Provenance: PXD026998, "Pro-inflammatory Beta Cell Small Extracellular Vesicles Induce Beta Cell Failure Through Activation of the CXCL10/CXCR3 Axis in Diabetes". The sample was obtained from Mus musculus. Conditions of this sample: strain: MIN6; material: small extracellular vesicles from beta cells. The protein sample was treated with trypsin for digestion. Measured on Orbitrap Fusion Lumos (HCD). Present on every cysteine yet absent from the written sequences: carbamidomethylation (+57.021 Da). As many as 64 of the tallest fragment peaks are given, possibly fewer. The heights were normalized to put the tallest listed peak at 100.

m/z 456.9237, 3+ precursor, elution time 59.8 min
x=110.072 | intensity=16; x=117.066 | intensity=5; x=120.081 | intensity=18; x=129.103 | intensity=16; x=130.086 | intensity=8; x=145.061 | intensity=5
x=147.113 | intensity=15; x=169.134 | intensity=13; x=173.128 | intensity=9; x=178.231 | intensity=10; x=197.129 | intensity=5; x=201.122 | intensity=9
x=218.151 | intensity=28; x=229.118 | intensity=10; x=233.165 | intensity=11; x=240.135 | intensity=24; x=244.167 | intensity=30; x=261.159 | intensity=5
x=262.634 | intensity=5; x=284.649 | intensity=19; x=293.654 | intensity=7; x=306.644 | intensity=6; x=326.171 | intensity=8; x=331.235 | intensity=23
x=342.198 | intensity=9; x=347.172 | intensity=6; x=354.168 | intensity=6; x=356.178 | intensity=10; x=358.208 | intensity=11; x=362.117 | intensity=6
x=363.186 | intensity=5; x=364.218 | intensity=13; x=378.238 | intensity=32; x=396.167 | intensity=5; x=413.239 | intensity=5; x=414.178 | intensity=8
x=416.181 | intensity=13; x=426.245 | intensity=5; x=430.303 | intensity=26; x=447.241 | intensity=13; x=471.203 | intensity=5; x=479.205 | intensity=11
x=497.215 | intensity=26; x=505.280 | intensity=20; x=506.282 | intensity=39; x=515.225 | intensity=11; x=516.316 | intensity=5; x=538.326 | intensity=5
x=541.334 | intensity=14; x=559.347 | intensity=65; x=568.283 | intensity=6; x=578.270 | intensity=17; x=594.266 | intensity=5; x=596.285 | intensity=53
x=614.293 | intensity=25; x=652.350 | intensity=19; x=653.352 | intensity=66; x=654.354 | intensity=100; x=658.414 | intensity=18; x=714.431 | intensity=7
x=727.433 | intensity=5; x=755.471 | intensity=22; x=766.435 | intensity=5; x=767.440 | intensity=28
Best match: EFHTVPVEVLAK
Certainty: 0.99
Mods: none | Formula: C64H101N15O18 | Monoisotopic mass: 1367.7449 Da | Backbone bonds with an ion: 9 of 11 | Measured neutral mass: 1367.749 Da | Cleavage: one end was not made by the enzyme
Annotated peaks: imm(H) (110.072) | imm(F) (120.081) | y1-H2O (129.103) | y1-NH3 (130.086) | y1 (147.113) | VP-CO internal (169.134) | VP internal (197.129) | y2-NH3 (201.122) | y2 (218.151) | VE internal (229.118) | PVE internal (326.171) | y3 (331.235) | b6-H2O++ (347.172) | b6++ (356.178) | y7++ (378.238) | b3-H2O (396.167) | EVLA internal (413.239) | b3 (414.178) | y4 (430.303) | b4-H2O (497.215) | b4 (515.225) | PVEVL internal (538.326) | y5-H2O (541.334) | y5 (559.347) | b5-H2O (596.285) | b5 (614.293) | y6 (658.414) | y7 (755.471)